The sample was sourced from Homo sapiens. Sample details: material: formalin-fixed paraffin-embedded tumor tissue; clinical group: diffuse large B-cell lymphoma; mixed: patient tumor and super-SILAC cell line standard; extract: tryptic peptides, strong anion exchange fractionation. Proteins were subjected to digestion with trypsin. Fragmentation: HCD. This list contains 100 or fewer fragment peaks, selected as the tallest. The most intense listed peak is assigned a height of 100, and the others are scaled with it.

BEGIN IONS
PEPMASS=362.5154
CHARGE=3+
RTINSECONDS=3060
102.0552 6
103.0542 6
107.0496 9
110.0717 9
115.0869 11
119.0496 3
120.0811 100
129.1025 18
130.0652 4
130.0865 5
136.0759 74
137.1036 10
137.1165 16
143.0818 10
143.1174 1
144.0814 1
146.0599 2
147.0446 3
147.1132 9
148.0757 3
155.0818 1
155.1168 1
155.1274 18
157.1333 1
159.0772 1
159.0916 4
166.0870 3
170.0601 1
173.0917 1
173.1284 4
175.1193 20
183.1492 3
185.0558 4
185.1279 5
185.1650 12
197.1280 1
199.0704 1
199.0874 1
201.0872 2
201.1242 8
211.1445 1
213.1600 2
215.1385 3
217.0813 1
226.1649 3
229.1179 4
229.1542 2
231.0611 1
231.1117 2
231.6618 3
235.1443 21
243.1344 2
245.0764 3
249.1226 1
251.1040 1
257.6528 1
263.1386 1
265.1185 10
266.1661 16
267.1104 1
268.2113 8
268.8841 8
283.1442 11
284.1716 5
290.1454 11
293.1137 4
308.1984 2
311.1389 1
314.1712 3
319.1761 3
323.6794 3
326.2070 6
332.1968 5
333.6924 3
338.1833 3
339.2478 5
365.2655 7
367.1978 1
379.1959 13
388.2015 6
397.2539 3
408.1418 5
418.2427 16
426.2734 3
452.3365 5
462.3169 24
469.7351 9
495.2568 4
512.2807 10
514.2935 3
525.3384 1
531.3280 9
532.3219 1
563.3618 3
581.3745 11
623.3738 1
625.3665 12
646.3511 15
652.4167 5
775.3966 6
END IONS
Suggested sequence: FYQ(deam)DLKDR 99%
Precursor mass error: +5.0 ppm | Share of listed intensity explained: 48% | Source protein: Mesencephalic astrocyte-derived neurotrophic factor (MANF, P55145) | Residues: 40-47 | Observed mass: 1084.524 Da
Identified fragments:
* 120.0811 = imm. F
* 136.0759 = imm. Y
* 175.1193 = y1
* 266.1661 = y4^2
* 418.2427 = y3
* 646.3511 = y5
* 379.1959 = y6-H2O^2
* 290.1454 = y2
* 283.1442 = a2
* 265.1185 = YQ(deam)-CO internal
* 531.3280 = y4
* 469.7351 = y7^2
* 201.1242 = DL-CO internal
* 388.2015 = y6^2
* 775.3966 = y6
* 408.1418 = YQ(deam)D internal
* 293.1137 = YQ(deam) internal
* 229.1179 = DL internal
* 323.6794 = y5^2
* 514.2935 = y4-NH3
* 245.0764 = Q(deam)D internal
* 217.0813 = Q(deam)D-CO internal
* 257.6528 = y4-NH3^2
* 311.1389 = b2